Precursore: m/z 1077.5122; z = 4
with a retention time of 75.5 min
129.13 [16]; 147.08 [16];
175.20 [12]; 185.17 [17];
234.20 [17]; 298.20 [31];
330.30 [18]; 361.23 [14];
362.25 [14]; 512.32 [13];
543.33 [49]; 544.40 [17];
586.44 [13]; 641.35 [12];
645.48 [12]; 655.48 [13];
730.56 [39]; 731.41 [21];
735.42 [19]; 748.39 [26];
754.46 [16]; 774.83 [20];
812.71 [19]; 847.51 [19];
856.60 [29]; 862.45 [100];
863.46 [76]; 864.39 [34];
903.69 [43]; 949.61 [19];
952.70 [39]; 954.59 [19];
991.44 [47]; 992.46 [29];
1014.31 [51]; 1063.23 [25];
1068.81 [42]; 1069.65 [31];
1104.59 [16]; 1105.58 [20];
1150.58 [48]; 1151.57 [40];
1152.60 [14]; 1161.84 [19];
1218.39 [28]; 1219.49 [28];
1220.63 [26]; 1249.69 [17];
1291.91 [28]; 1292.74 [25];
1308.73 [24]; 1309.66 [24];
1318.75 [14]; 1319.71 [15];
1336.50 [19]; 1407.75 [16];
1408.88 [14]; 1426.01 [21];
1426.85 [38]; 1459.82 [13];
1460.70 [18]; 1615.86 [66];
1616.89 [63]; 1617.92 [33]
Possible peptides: {"IDRSMIGEPTNFVHTAHVGSGDLFSGMNSVSSIQNQMQSK": 0.90}
Error: -0.2 ppm
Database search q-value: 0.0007
Organism: Homo sapiens
Neutral mass: 4306.020 Da
Order not shown by the fragments: I1-V13, H14-D22, S25-N28, S31-Q34, N35-Q38
Fragment assignments:
| m/z | ion |
|---|---|
| 147.08 | y1+ |
| 234.20 | y2+ |
| 735.42 | y6+ |
| 1150.58 | y10+ |
| 1249.69 | y11+ |
| 1336.50 | y12+ |
| 1460.70 | b13+ |
| 1161.84 | b22++ |
| 774.83 | b22+++ |
| 1218.39 | b23++ |
| 812.71 | b23+++ |
| 1291.91 | b24++ |
| 991.44 | b28+++ |
| 129.13 | y1-H2O+ |
| 1318.75 | y12-H2O+ |
| 1319.71 | y12-NH3+ |

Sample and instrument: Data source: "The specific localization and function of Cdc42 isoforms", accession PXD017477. The sample under study is from Homo sapiens. The sample: strain: HEK; material: cell lysate; extract: GFP-Trap immunoprecipitation, on-bead trypsin/LysC digest; time: 2 days after transfection. Protease used: trypsin. MS2 spectra: HCD, acquired on Orbitrap Fusion. Fragments were measured at unit resolution, so match them within 0.5 m/z.